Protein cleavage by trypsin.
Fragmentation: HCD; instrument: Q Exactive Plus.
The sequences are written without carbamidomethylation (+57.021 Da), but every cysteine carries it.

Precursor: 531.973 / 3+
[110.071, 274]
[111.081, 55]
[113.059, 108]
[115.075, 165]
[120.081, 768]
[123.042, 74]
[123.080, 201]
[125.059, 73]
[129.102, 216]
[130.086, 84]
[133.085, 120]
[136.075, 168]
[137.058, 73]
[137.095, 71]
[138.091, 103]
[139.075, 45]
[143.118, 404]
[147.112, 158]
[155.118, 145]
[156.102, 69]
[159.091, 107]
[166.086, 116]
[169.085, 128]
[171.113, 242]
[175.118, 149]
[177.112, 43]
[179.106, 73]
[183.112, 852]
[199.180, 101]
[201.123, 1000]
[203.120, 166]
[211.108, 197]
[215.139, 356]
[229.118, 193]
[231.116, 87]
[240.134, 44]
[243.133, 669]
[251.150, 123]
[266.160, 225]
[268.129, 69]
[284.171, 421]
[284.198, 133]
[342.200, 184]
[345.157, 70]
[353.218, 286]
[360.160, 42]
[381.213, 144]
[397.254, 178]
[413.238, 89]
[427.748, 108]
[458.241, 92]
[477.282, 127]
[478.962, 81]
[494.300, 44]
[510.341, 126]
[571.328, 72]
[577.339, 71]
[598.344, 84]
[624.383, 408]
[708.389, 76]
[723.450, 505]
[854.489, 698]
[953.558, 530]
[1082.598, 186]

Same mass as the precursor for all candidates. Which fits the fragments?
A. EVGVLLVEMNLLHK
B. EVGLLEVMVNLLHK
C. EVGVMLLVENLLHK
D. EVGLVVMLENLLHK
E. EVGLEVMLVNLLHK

(B)
Tally of matched b and y ions: 6 for A, 13 for B, 6 for C, 7 for D and 8 for E.

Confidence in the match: very high, 99%
Identified fragments: H immonium (110.07) | y1-H2O (129.10) | y1-NH3 (130.09) | int. GL-CO (143.12) | y1 (147.11) | int. GL (171.11) | a2 (201.12) | int. VM-CO (203.12) | b2-H2O (211.11) | int. LE-CO (215.14) | b2 (229.12) | int. VM (231.12) | int. LE (243.13) | int. LH (251.15) | y2-H2O (266.16) | b3-H2O (268.13) | y2 (284.17) | int. GLL (284.20) | int. LEV (342.20) | int. MVN (345.16) | int. EVM (360.16) | b4-H2O (381.21) | y3 (397.25) | int. GLLE (413.24) | y7^2 (427.75) | int. MVNL (458.24) | y8^2 (477.28) | b5-H2O (494.30) | y4 (510.34) | y10^2 (598.34) | y5 (624.38) | y6 (723.45) | y7 (854.49) | y8 (953.56) | y9 (1082.60)